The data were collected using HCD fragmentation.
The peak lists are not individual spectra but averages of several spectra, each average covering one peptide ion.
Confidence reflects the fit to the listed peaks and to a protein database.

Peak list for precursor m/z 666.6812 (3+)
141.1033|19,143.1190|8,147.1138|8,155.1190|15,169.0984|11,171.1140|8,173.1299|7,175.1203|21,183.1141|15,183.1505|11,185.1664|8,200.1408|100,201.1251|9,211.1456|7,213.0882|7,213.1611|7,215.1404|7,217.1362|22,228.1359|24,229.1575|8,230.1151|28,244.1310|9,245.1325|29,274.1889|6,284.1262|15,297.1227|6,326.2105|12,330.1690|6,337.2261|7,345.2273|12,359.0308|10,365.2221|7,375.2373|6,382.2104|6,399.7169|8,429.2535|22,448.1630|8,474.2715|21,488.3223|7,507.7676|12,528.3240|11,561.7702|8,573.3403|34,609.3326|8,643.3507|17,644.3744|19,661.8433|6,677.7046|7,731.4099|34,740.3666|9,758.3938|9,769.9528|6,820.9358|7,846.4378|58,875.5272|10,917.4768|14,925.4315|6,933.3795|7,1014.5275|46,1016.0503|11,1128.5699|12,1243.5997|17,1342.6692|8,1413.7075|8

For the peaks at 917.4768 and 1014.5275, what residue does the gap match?
The residue mass of proline (P) is 97.0528, which matches the gap of 97.0507.

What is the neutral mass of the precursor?
Result 1997.022 Da; calc: (m/z − 1.00728) × 3.

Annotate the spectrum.
* 175.1203 = y1
* 274.1889 = y2
* 345.2273 = y3
* 474.2715 = y4
* 573.3403 = y5
* 644.3744 = y6
* 731.4099 = y7
* 846.4378 = y8
* 917.4768 = y9
* 1014.5275 = y10
* 507.7676 = y10++
* 1128.5699 = y11
* 1243.5997 = y12
* 1342.6692 = y13
* 1413.7075 = y14
* 228.1359 = b2
* 200.1408 = a2
* 141.1033 = int PA-CO
* 143.1190 = int AV-CO
* 169.0984 = int PA
* 171.1140 = int AV
* 183.1505 = int IP-CO
* 211.1456 = int IP
* 217.1362 = int PF-CO
* 245.1325 = int PF
* 284.1262 = int PAD
* 429.2535 = int PFLA
* 528.3240 = int PFLAV
* 643.3507 = int PFLAVD

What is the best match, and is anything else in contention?
NIPFLAVDNPADSAVEAVR
Estimated confidence: firm
Not ruled out: none in contention